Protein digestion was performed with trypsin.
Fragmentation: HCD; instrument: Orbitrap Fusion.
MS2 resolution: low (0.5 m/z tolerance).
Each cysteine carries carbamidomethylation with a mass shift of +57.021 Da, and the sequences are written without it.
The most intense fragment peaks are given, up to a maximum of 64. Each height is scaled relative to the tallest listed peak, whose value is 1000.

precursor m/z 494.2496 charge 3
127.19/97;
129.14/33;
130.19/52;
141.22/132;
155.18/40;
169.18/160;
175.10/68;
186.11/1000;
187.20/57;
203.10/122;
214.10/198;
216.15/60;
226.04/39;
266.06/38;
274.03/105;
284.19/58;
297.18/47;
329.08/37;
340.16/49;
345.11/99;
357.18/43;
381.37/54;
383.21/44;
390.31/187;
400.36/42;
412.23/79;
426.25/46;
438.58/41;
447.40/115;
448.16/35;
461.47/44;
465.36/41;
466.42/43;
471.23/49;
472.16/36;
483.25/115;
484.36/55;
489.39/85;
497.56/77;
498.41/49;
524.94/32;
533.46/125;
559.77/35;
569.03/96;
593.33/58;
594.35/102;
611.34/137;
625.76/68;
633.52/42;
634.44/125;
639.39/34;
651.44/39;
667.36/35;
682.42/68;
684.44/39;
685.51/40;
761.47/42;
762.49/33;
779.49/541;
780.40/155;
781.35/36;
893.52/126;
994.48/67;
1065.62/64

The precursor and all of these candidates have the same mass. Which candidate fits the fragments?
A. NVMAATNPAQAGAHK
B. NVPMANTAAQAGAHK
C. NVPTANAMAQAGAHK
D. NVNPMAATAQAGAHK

NVMAATNPAQAGAHK, candidate A. The number of matched b and y ions is 18 for A, 9 for B, 8 for C and 8 for D.

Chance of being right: 99%
Peak labels: y1-H2O (129.14), a2 (186.11), b2 (214.10), y2 (284.19), b3 (345.11), y8++ (390.31), b8++ (400.36), y4 (412.23), y9++ (447.40), y5 (483.25), y11++ (533.46), y12++ (569.03), y6-H2O (593.33), y6-NH3 (594.35), y6 (611.34), y13++ (634.44), y7 (682.42), y8 (779.49), y8 isotope (780.40), y9 (893.52), y10 (994.48), y11 (1065.62)